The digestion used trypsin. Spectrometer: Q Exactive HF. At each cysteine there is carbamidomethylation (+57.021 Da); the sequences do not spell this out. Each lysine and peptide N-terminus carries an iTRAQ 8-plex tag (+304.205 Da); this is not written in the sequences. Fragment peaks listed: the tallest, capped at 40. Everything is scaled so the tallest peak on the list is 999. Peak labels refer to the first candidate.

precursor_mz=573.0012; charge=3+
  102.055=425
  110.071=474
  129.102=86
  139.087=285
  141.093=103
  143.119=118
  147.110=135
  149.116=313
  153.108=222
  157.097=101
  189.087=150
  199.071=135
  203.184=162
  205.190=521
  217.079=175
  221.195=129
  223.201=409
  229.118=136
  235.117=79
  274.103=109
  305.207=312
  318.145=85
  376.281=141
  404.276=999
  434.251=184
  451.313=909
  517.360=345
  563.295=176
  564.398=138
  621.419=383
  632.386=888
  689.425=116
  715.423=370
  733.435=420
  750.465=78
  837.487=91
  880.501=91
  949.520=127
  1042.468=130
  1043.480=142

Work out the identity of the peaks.
y1 (451.31), y2 (564.40), y3 (621.42), y4 (750.47), y5 (837.49), b1 (404.28), b2 (517.36), b3 (632.39), b4 (733.44), b5 (880.50), b4-H2O (715.42), b6-H2O (949.52), a1 (376.28), int. DT-CO (189.09), int. DT-H2O (199.07), int. DT (217.08), int. LD (229.12), int. SEG (274.10), immonium E (102.06)

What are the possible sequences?
VLDTFSEGLK - 0.99

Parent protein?
Hemoglobin fetal subunit beta (P02082), residues 66 to 75; the same sequence is also encoded elsewhere (other genes: 4).